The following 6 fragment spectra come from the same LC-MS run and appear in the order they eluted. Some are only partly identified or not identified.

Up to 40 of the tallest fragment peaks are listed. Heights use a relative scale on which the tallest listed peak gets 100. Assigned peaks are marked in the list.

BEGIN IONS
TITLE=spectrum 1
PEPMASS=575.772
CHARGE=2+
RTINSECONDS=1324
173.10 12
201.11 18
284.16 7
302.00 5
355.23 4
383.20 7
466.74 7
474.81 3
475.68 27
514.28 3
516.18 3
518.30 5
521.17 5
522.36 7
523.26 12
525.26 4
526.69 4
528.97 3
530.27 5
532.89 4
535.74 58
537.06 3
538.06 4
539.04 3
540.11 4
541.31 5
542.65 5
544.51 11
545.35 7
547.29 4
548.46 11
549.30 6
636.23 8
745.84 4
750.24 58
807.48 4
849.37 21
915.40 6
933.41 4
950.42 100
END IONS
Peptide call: unidentified

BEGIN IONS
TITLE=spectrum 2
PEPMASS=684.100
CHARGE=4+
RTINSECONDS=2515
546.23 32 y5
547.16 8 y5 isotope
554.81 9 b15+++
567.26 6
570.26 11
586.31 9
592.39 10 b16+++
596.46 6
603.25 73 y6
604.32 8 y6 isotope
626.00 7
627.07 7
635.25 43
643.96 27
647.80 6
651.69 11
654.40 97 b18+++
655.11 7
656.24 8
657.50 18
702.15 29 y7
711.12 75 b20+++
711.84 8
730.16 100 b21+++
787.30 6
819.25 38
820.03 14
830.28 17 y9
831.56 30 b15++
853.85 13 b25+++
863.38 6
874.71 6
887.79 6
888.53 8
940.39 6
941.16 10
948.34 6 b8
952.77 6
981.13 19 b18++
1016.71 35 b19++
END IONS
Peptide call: VHYARPSHPPPDPPILEGAVGGNEAR
Est. probability: 0.90
Mods: none

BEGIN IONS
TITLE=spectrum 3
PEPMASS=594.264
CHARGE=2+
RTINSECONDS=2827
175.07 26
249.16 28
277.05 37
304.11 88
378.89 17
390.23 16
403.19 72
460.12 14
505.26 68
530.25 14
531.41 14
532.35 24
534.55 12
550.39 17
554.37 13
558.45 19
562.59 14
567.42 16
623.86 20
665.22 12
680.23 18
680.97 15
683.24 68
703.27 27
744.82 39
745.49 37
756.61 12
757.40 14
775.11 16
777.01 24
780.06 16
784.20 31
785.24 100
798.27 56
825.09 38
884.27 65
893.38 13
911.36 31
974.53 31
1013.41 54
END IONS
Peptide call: no reliable match

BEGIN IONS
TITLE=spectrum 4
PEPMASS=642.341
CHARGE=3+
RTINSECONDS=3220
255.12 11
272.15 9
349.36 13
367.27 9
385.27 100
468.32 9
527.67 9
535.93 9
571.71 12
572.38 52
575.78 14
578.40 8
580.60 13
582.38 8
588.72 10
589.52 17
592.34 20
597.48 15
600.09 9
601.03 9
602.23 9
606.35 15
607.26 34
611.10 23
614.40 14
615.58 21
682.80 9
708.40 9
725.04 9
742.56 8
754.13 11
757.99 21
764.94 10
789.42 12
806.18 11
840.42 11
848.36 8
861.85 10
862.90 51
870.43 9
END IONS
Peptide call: no peptide assigned

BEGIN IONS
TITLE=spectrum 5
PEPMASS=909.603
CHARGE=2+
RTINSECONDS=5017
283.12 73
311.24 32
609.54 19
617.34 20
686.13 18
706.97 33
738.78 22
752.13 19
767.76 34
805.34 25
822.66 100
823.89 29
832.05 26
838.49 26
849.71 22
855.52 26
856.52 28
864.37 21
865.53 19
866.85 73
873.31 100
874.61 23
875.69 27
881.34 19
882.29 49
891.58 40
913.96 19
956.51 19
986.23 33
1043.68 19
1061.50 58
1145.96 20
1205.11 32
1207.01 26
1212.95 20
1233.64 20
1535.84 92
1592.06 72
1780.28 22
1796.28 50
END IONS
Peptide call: no confident match

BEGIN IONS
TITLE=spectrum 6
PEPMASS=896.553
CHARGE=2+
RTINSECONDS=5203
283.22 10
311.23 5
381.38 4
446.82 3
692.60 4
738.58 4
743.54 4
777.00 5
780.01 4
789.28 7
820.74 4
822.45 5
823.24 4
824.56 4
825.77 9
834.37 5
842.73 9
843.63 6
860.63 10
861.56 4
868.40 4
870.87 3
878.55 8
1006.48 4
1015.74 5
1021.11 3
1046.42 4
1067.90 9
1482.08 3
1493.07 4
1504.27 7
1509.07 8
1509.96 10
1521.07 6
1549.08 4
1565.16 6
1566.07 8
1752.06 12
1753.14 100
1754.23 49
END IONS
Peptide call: unidentified

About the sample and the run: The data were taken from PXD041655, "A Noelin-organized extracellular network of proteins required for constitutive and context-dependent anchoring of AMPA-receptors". Organisms in this study: Mus musculus and Rattus norvegicus. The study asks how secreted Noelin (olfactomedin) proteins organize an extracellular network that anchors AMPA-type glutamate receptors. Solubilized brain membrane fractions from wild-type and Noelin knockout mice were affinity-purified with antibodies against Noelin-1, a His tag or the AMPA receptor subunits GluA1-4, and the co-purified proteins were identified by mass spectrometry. Sample details: method: Orbitrap Elite, nanoLC-MS/MS, CID top-10, positive; genotype: Noelin-1/2/3 triple knockout; treatment: affinity purification with anti-GluA1-4 antibody mix. Protease: trypsin. Spectra were acquired by CID fragmentation. Fragment m/z values are accurate only to about 0.5.